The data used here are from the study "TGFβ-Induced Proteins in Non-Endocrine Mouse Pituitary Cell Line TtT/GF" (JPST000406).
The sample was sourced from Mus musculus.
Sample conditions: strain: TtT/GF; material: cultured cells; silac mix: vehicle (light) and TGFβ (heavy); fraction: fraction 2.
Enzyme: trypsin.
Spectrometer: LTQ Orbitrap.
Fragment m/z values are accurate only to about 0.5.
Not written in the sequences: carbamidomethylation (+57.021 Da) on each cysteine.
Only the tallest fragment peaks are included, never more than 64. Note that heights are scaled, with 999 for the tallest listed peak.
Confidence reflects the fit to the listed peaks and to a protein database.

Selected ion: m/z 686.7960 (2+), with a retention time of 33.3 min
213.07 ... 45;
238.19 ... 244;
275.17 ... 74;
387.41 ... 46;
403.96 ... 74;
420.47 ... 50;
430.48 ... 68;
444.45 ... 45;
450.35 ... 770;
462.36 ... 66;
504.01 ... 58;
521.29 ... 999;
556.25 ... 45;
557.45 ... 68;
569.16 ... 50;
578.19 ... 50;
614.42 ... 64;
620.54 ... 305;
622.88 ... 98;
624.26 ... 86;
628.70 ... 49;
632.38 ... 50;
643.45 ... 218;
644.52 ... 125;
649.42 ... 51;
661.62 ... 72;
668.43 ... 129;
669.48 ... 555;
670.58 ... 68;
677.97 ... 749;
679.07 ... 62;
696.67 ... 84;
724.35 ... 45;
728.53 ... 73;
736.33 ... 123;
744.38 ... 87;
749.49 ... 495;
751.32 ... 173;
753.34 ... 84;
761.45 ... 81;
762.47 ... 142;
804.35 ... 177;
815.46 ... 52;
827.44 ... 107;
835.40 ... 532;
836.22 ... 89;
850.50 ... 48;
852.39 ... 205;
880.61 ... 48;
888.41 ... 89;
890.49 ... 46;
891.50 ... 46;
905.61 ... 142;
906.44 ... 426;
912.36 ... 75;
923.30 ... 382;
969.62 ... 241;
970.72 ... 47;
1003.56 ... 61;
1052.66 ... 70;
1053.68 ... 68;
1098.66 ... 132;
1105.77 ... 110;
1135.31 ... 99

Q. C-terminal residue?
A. R (arginine).

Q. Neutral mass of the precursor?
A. The value is 1371.577 Da, the product of (m/z − 1.00728) and 2.

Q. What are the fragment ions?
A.
238.19	y_2 +GR(+6.02)
450.35	y_4 +PD
521.29	y_5 +A
620.54	y_6 +V
749.49	y_7 +E
969.62	y_9 +GY
1098.66	y_10 +E
275.17	b_2 +CN
624.26	b_5 +EGY
753.34	b_6 +E
852.39	b_7 +V
923.30	b_8 +A
1135.31	b_10 +PD
736.33	b_6-NH3
835.40	b_7-NH3
905.61	b_8-H2O
906.44	b_8-NH3
1003.56	b_9-NH3
677.97	precursor-H2O(2+)
836.22	b_7-NH3 M+1
970.72	y_9 M+1

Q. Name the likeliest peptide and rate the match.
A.
1. CNEGYEVAPDGR(+6.02) (0.99)

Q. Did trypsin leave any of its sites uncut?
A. No.